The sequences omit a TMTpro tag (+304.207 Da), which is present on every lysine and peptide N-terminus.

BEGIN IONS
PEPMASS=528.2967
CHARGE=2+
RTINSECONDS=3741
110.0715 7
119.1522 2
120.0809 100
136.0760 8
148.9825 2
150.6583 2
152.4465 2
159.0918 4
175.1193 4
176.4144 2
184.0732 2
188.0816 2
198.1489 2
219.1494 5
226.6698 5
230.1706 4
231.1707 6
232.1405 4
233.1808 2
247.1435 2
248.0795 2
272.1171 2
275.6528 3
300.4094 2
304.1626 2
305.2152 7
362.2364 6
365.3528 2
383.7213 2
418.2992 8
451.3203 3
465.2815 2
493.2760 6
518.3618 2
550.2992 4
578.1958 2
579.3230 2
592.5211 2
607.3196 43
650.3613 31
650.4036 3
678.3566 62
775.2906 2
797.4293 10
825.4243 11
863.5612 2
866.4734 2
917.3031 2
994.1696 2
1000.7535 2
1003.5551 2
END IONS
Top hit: GMGGAFVL
Confidence: near certain
Modified residues: only the fixed ones
Formula: C42[13C]7H79N9[15N]2O12S
Theoretical neutral mass: 1054.5806 Da
Intensity explained: 75%
Bonds covered: 6 of 7
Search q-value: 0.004
Peptide ends: one end was not made by the enzyme
Ions assigned:
120.0809	Imm-F
219.1494	int FV-28
231.1707	y2
247.1435	int FV
305.2152	cleaved tag
362.2364	b1
465.2815	a2
493.2760	b2
550.2992	b3
579.3230	a4
607.3196	b4
650.3613	a5
678.3566	b5
797.4293	a6
825.4243	b6

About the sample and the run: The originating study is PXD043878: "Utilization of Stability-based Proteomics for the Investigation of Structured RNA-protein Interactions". Material from Homo sapiens was analysed. Sample details: strain: LNCaP; material: nuclear lysate. Digestion: trypsin. The peptide ions were fragmented by HCD; the mass spectrometer was Orbitrap Exploris 480.